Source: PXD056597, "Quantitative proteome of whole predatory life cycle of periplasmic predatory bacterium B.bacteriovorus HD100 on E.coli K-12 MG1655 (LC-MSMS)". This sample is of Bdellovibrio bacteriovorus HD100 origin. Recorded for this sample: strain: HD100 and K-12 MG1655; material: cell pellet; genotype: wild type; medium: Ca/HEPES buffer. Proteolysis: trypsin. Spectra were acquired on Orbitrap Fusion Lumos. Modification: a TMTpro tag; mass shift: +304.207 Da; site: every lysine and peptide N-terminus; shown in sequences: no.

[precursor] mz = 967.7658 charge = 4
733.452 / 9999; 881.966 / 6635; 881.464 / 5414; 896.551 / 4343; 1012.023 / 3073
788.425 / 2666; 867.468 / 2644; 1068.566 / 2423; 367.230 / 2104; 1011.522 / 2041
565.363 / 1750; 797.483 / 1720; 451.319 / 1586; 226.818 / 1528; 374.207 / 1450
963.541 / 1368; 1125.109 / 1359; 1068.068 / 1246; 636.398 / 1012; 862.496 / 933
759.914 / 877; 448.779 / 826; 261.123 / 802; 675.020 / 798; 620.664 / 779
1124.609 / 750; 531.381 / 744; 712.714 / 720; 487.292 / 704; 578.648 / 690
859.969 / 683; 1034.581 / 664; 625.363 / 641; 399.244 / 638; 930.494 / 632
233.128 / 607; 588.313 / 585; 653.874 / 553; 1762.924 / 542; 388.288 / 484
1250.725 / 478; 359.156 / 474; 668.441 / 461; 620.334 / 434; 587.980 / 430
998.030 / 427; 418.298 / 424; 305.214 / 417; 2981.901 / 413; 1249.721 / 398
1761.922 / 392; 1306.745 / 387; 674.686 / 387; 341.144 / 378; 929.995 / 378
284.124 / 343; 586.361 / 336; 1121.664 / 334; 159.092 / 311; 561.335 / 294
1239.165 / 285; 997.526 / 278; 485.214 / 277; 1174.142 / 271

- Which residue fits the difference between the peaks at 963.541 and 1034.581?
  The observed gap, 71.040, agrees with the residue mass of alanine (A), 71.037.

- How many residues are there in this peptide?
  30 residues long.

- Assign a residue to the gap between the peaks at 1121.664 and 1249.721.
  A residue mass of 128.059, that of glutamine (Q), matches the observed gap of 128.057.

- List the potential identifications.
  LIHEVPQQGPDGWPYLLVETGAEATEPANK
Probability: 99%
Next best: none close

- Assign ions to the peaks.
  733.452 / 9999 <y(4)>; 881.966 / 6635 <b(13)²⁺ 13C>; 881.464 / 5414 <b(13)²⁺>; 896.551 / 4343 <b(5)>; 1012.023 / 3073 <b(15)²⁺ 13C>
788.425 / 2666 <b(12)²⁺>; 867.468 / 2644 <y(14)²⁺>; 1068.566 / 2423 <b(16)²⁺ 13C>; 367.230 / 2104 <y(4)²⁺>; 1011.522 / 2041 <b(15)²⁺>
565.363 / 1750 <y(2)>; 797.483 / 1720 <b(4)>; 451.319 / 1586 <y(1)>; 226.818 / 1528 <unassigned>; 374.207 / 1450 <int PYL>
963.541 / 1368 <y(6)>; 1125.109 / 1359 <b(17)²⁺ 13C>; 1068.068 / 1246 <b(16)²⁺>; 636.398 / 1012 <y(3)>; 862.496 / 933 <y(5)>
759.914 / 877 <b(11)²⁺>; 448.779 / 826 <b(5)²⁺>; 261.123 / 802 <int PY>; 675.020 / 798 <unassigned>; 620.664 / 779 <unassigned>
1124.609 / 750 <b(17)²⁺>; 531.381 / 744 <b(2)>; 712.714 / 720 <unassigned>; 487.292 / 704 <int PYLL>; 578.648 / 690 <unassigned>
859.969 / 683 <unassigned>; 1034.581 / 664 <y(7)>; 625.363 / 641 <b(8)²⁺>; 399.244 / 638 <b(4)²⁺>; 930.494 / 632 <b(14)²⁺ 13C>
233.128 / 607 <int PY-CO>; 588.313 / 585 <unassigned>; 653.874 / 553 <b(9)²⁺>; 1762.924 / 542 <b(13) 13C>; 388.288 / 484 <unassigned>
1250.725 / 478 <b(8) 13C>; 359.156 / 474 <int ETGA>; 668.441 / 461 <b(3)>; 620.334 / 434 <unassigned>; 587.980 / 430 <unassigned>
998.030 / 427 <unassigned>; 418.298 / 424 <b(1)>; 305.214 / 417 <tag ion>; 2981.901 / 413 <unassigned>; 1249.721 / 398 <b(8)>
1761.922 / 392 <b(13)>; 1306.745 / 387 <b(9)>; 674.686 / 387 <unassigned>; 341.144 / 378 <unassigned>; 929.995 / 378 <b(14)²⁺>
284.124 / 343 <unassigned>; 586.361 / 336 <int PYLLV>; 1121.664 / 334 <b(7)>; 159.092 / 311 <Imm-W>; 561.335 / 294 <b(7)²⁺>
1239.165 / 285 <unassigned>; 997.526 / 278 <unassigned>; 485.214 / 277 <unassigned>; 1174.142 / 271 <b(18)²⁺>